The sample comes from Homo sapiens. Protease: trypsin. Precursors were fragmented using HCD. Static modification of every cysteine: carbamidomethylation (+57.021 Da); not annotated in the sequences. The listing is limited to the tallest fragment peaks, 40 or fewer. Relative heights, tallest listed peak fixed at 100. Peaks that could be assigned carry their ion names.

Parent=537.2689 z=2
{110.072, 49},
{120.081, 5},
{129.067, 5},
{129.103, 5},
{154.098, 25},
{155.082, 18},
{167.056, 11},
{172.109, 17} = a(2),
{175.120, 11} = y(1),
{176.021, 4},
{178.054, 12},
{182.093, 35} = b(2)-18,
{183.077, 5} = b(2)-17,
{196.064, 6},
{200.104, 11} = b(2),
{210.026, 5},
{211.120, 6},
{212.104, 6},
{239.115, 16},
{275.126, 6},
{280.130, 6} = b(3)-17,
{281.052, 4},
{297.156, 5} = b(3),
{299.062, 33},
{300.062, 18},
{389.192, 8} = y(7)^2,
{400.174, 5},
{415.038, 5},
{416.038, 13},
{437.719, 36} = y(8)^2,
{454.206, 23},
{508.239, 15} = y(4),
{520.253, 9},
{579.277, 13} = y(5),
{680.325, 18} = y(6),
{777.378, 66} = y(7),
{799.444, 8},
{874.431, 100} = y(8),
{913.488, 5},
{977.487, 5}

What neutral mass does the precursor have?
Applying (m/z − 1.00728) × 2 yields 1072.523 Da.

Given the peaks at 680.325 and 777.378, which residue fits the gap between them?
A residue mass of 97.053, that of proline (P), matches the observed gap of 97.053.

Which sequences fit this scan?
QAPPTAAMMR
Chance of being right: 99%